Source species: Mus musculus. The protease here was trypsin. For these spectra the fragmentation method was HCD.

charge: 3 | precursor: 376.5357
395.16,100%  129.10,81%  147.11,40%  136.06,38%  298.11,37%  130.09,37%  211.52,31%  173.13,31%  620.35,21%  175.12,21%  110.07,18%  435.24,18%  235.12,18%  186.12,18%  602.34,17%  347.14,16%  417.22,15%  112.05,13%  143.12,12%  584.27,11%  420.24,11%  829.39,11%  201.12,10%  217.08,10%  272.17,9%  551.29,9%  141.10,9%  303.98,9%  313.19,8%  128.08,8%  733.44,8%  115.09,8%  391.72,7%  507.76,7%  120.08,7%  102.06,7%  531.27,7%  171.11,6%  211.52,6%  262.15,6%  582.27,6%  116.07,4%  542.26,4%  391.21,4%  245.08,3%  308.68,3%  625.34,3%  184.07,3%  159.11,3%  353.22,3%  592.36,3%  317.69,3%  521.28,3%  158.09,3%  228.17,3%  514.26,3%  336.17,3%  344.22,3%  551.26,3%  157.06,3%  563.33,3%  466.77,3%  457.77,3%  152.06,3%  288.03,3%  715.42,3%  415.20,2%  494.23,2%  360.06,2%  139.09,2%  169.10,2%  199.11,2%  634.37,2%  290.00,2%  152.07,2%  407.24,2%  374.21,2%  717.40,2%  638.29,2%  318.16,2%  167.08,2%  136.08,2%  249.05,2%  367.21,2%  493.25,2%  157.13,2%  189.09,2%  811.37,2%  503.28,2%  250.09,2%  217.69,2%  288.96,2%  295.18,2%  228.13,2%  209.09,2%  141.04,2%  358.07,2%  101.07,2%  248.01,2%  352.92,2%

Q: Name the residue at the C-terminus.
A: K, that is, lysine.

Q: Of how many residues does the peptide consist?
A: A total of 10 residues.

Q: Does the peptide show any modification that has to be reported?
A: Yes, namely trioxidation on C9.

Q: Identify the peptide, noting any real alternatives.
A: IGKPHTVPC[+47.9847]K [90%]

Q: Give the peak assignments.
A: {"110.07": "immonium H", "129.10": "y1-H2O+", "130.09": "y1-NH3+", "141.10": "b3-H2O++", "143.12": "a2+", "147.11": "y1+", "171.11": "b2+", "298.11": "y2+", "308.68": "b6-H2O++", "317.69": "b6++", "318.16": "internal-PHT-H2O", "336.17": "internal-PHT", "395.16": "y3+", "415.20": "y7++", "420.24": "internal-GKPH", "435.24": "internal-PHTV", "494.23": "y4+", "507.76": "y9++", "634.37": "b6+", "715.42": "b7-H2O+", "733.44": "b7+", "811.37": "y7-H2O+", "829.39": "y7+"}

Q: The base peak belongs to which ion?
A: m/z 395.16 is assigned as y3+, that is, the last 3 residues (PCK), charge 1+.

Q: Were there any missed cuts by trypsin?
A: No site was missed.

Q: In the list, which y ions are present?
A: y1, y2, y3, y4, y7 and y9.

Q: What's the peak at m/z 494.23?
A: The peak at m/z 494.23 is the ion y4+, which here means the last 4 residues (VPCK), charge 1+.